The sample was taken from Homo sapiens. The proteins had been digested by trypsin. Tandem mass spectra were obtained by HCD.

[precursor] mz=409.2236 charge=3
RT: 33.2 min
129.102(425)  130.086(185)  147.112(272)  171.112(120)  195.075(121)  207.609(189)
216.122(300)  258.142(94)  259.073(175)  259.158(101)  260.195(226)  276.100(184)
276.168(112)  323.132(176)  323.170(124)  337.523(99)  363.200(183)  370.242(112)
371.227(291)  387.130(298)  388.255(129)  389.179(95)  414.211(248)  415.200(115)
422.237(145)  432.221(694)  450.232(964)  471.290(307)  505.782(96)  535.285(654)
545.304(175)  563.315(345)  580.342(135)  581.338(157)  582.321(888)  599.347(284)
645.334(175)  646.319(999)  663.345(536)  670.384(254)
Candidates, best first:
* KFSSIQM(+15.99)QLK: 0.99
Calculated monoisotopic mass: 1224.6536 Da
Precursor error: -3.8 ppm
Precursor neutral mass: 1224.649 Da
Peak labels: 129.102 (y1-H2O+); 130.086 (y1-NH3+); 147.112 (y1+); 260.195 (y2+); 276.100 (int QM(+15.99)); 276.168 (b2+); 363.200 (b3+); 370.242 (y3-H2O+); 371.227 (y3-NH3+); 388.255 (y3+); 422.237 (a4+); 432.221 (b4-H2O+); 450.232 (b4+); 471.290 (y4-CH4SO+); 535.285 (y4+); 545.304 (b5-H2O+); 563.315 (b5+); 599.347 (y5-CH4SO+); 646.319 (y5-NH3+); 663.345 (y5+)